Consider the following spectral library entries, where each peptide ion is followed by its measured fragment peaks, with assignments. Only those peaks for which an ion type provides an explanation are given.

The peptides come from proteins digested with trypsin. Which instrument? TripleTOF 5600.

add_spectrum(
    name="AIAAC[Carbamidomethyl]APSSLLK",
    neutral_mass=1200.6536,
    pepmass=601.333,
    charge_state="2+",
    peaks={157.134: (305, "a(2)+"), 185.093: (74, "internal PS"), 185.129: (263, "b(2)+"), 232.074: (74, "internal AC[Carbamidomethyl]"), 256.167: (442, "b(3)+"), 260.194: (74, "y(2)+"), 327.205: (74, "b(4)+"), 385.213: (137, "internal PSSL"), 438.238: (147, "y(8)++"), 487.235: (116, "b(5)+"), 509.281: (147, "y(10)++"), 644.394: (812, "y(6)+"), 715.438: (393, "y(7)+"), 858.433: (84, "y(8)-NH3+"), 875.472: (646, "y(8)+"), 946.503: (533, "y(9)+"), 1017.541: (1000, "y(10)+")}
)
How sure: 99%

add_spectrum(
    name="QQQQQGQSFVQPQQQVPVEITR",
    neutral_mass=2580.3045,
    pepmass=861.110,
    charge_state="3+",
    peaks={240.093: (84, "b(2)-NH3+"), 257.129: (84, "b(2)+"), 326.169: (85, "internal PVE"), 354.181: (84, "internal QPQ"), 368.158: (154, "b(3)-NH3+"), 513.236: (168, "b(4)+"), 518.288: (112, "y(4)+"), 581.308: (183, "internal PQQQV"), 641.304: (140, "b(5)+"), 647.867: (580, "y(11)++"), 714.415: (838, "y(6)+"), 808.363: (127, "b(7)-H2O+"), 813.486: (239, "y(7)+"), 826.381: (196, "b(7)+"), 878.457: (98, "y(15)++"), 896.393: (97, "b(8)-NH3+"), 913.421: (86, "b(8)+"), 941.530: (189, "y(8)+"), 1069.603: (246, "y(9)+"), 1159.558: (280, "b(10)+"), 1197.660: (84, "y(10)+"), 1270.587: (168, "b(11)-NH3+"), 1287.611: (438, "b(11)+"), 1294.714: (1000, "y(11)+"), 1404.754: (103, "y(12)-H2O+"), 1422.788: (155, "y(12)+"), 2581.317: (205, "precursor+")}
)
How sure: 99%